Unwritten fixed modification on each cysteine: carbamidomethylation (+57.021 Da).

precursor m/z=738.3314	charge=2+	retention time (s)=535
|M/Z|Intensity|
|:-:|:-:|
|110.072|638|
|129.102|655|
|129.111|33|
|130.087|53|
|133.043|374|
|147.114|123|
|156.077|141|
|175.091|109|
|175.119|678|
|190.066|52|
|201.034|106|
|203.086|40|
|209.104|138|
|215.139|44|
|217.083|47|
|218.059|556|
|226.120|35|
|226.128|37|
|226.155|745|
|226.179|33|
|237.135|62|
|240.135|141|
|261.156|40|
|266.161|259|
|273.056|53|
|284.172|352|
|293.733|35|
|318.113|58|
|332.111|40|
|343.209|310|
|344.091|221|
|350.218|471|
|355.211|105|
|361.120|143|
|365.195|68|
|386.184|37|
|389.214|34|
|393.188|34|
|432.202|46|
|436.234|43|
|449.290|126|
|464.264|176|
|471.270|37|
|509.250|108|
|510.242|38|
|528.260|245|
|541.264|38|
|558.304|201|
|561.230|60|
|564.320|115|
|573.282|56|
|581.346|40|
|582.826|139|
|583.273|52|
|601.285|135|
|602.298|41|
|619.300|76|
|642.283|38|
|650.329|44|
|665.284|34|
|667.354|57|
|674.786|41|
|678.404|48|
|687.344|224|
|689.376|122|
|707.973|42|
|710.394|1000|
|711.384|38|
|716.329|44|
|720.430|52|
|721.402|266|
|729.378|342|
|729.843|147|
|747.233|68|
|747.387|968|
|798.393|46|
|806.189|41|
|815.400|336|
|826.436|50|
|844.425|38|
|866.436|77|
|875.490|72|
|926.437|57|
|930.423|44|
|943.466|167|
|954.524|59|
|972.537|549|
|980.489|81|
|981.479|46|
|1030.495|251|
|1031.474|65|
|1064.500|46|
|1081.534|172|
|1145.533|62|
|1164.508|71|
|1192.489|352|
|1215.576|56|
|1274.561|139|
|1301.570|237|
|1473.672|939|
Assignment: GCITNNCKPM[Oxidation]HK
Match probability: 0.98
Modified residues: oxidation on M10; Formula: C58H98N20O19S3; Theoretical neutral mass: 1474.6479 Da; Precursor mass error: +0.2 ppm; Explained intensity: 25%; Bond coverage: 6 of 11; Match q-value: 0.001; Source protein: Uncharacterized protein LOC409180 isoform X1 (LOC409180, A0A7M7IMH5); Protein's organism: Apis mellifera; Neutral mass: 1474.648 Da; Order taken from the database: G1-C2, T4-N5, N6-K8, P9-M10
Fragment annotation: 147.11: y1, 284.17: y2, 528.26: y4, 930.42: y7, 1145.53: y9, 218.06: b2, 1192.49: b10, 665.28: b11(2+), 129.10: y1-H2O, 130.09: y1-NH3, 266.16: y2-H2O, 464.26: y4-CH4SO, 866.44: y7-CH4SO, 190.07: a2, 110.07: immonium H, 133.04: immonium C(cam)

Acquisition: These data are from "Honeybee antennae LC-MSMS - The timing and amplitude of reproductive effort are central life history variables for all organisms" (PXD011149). This sample is of Apis mellifera origin. Digested with trypsin. Measured on Q Exactive.